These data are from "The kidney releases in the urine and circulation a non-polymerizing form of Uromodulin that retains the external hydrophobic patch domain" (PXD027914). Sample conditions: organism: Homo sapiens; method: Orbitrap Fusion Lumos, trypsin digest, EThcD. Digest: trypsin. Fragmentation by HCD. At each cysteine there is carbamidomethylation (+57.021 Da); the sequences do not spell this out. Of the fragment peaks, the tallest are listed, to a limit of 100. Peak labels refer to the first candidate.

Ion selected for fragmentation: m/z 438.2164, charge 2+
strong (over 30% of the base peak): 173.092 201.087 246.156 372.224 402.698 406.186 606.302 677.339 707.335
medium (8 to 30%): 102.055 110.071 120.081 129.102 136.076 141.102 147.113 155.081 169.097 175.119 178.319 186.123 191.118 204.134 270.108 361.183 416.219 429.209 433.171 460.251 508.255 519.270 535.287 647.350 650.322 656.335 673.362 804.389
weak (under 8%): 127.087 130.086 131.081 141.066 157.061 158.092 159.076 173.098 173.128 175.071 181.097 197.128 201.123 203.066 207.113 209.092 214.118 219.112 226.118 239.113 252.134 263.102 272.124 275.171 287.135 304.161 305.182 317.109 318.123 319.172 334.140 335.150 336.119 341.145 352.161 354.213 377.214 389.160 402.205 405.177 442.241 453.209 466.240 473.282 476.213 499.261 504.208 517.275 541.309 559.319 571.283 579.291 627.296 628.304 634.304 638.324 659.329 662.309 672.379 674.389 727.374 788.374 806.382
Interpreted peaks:
mz,ion
402.698,y8(2+)
707.335,y7
372.224,y4
129.102,y1-18
141.102,a2
535.287,y5
204.134,y2
429.209,prec-18(2+)
270.108,internal PGD
169.097,b2
147.113,y1
804.389,y8
186.123,y2-18
136.076,imm. Y
433.171,internal PGDY
130.086,y1-17
341.145,b4
226.118,b3
504.208,b5
275.171,y3
354.213,y4-18
476.213,a5
336.119,internal GDY
Possible peptides:
- APGDYPAGK, probability 99%
Mods: none
Molecular formula: C39H58N10O13
Calculated monoisotopic mass: 874.4185 Da
Precursor error: -0.3 ppm
Explained intensity: 32%
Measured neutral mass: 874.418 Da
Residues the ladder does not order: none
Another precursor seems to contribute: AEASIACR (2+, m/z 439.21): y1 175.119, b2 201.087, b3 272.124, y2 335.150, y3 406.186, y4 519.270, y5 606.302, y6 677.339, y7 806.382